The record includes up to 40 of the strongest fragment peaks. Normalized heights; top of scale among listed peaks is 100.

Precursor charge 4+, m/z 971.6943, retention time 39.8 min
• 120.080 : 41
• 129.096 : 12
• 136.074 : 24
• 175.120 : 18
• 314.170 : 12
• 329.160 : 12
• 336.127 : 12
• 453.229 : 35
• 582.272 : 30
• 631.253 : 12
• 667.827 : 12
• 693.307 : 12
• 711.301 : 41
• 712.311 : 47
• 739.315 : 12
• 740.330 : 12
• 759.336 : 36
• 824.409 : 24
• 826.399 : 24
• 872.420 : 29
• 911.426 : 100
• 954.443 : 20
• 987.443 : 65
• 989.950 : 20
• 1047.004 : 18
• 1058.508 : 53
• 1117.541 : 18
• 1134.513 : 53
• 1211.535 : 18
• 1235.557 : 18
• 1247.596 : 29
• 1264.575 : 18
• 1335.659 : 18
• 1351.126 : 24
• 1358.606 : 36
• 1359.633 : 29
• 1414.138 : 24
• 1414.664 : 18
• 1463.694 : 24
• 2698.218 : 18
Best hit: KWEEGEIDFLSEEAELAKEEYGDQFSLEEFMR - 0.99
Formula: C173H251N39O61S
Precursor mass error: +0.6 ppm
Bond coverage: 19 of 31
Observed mass: 3882.748 Da
Labelled peaks: [(911.426, "y7"), (987.443, "b8"), (1058.508, "y8"), (1134.513, "b9"), (120.080, "imm F"), (711.301, "y5"), (759.336, "b6"), (1358.606, "y11"), (453.229, "y3"), (582.272, "y4"), (872.420, "b7"), (1247.596, "b10"), (824.409, "y6"), (1463.694, "b12"), (136.074, "imm Y"), (954.443, "y15(2+)"), (989.950, "y16(2+)"), (175.120, "y1"), (1117.541, "b19(2+)"), (2698.218, "b23"), (314.170, "internal AEL"), (667.827, "b11(2+)"), (693.307, "y5-H2O")]

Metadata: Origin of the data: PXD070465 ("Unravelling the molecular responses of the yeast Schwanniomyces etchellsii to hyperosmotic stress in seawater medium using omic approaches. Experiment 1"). Experimental condition: organism: Schwanniomyces etchellsii; strain: CECT 11406; material: yeast cells. Peptides were generated by digestion with trypsin. Recorded on TripleTOF 6600+.